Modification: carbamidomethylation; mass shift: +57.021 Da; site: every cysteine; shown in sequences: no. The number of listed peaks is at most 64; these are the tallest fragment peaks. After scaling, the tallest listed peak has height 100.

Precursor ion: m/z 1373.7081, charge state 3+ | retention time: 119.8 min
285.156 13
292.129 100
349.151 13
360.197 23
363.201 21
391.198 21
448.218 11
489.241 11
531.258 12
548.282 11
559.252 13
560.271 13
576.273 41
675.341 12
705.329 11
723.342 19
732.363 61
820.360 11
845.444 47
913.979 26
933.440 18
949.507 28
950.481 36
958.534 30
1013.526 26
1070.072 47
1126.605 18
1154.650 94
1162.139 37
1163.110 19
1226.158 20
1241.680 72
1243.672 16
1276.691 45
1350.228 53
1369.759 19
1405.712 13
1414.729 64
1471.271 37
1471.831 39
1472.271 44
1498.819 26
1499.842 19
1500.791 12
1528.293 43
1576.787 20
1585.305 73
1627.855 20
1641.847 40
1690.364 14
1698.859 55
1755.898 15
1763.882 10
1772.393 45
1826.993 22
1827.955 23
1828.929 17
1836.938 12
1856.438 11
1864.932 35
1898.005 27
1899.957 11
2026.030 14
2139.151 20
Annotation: 360.197 y4; 489.241 y5; 675.341 y7; 732.363 y8; 845.444 y9; 958.534 y10; 1154.650 y12; 1241.680 y13; 1369.759 y14; 1498.819 y15; 1627.855 y16; 1755.898 y17; 1826.993 y18; 913.979 y18++; 1898.005 y19; 949.507 y19++; 2026.030 y20; 1013.526 y20++; 2139.151 y21; 1070.072 y21++; 1126.605 y22++; 1162.139 y23++; 1226.158 y24++; 1276.691 y25++; 1350.228 y26++; 1414.729 y27++; 1471.271 y28++; 1528.293 y29++; 1585.305 y30++; 1641.847 y31++; 1698.859 y32++; 1864.932 y35++; 292.129 b3; 391.198 b4; 448.218 b5; 576.273 b6; 723.342 b7; 950.481 b9; 1772.393 b33++; 1405.712 y27-H2O++; 1576.787 y30-NH3++; 1690.364 y32-NH3++; 1827.955 y34-NH3++; 1856.438 y35-NH3++; 559.252 b6-NH3; 705.329 b7-H2O; 820.360 b8-NH3; 933.440 b9-NH3; 1763.882 b33-NH3++; 1899.957 b36-H2O++; 363.201 a4; 548.282 a6; 285.156 int. VGQ
Peptide candidates:
1) GYAVGQFNLNNLEFTQAILQAAQEEKSPVILGVSEGAGR, probability 99%
Theoretical neutral mass: 4118.1073 Da | Intensity explained: 88% | Backbone bonds with an ion: 32 of 38 | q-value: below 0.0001 | Measured neutral mass: 4118.102 Da | Residues the ladder does not order: G1-A3, P28-V29, G36-R39

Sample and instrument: Sample organism: Bacillus atrophaeus ATCC 9372. The proteins underwent trypsin digestion. What were the spectra measured on? Q Exactive HF.